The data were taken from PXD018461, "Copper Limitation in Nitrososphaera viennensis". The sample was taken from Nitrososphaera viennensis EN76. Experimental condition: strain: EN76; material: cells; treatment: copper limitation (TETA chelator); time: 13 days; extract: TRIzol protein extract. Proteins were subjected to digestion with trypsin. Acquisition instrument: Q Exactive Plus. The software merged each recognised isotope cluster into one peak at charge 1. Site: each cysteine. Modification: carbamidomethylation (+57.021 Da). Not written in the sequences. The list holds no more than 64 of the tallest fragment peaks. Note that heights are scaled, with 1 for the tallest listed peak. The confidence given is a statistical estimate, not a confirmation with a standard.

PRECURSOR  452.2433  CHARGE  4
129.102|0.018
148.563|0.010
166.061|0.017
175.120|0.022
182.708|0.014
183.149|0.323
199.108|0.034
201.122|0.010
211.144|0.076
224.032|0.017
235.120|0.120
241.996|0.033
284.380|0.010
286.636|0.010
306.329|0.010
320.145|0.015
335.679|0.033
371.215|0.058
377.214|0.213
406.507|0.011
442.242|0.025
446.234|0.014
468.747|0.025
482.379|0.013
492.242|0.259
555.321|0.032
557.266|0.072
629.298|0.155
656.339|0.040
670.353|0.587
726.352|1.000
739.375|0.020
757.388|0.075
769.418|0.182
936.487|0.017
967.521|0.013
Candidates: {"IGRIDDVTPIPHDTTR": 0.99}
Modifications: none
Chemical formula: C77H128N24O26
Mass error: +0.5 ppm
Intensity explained: 89%
Bonds covered: 10 of 15
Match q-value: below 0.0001
Protein match: Small ribosomal subunit protein uS11 (rps11p, A0A060HQE8)
Taxon: Nitrososphaera viennensis
Order not fixed by the main ion series: I1-D5
Peak labels:
129.102|0.018 [none]
148.563|0.010 [none]
166.061|0.017 [none]
175.120|0.022 [y1]
182.708|0.014 [none]
183.149|0.323 [internal PI-28]
199.108|0.034 [internal TP]
201.122|0.010 [internal VT]
211.144|0.076 [internal PI]
224.032|0.017 [none]
235.120|0.120 [internal PH]
241.996|0.033 [none]
284.380|0.010 [none]
286.636|0.010 [none]
306.329|0.010 [none]
320.145|0.015 [none]
335.679|0.033 [b6(2+)]
371.215|0.058 [none]
377.214|0.213 [y3]
406.507|0.011 [none]
442.242|0.025 [internal GRID]
446.234|0.014 [none]
468.747|0.025 [y8(2+)]
482.379|0.013 [none]
492.242|0.259 [y4]
555.321|0.032 [b5]
557.266|0.072 [none]
629.298|0.155 [y5]
656.339|0.040 [none]
670.353|0.587 [b6]
726.352|1.000 [y6]
739.375|0.020 [none]
757.388|0.075 [b14-17(2+)]
769.418|0.182 [b7]
936.487|0.017 [y8]
967.521|0.013 [b9]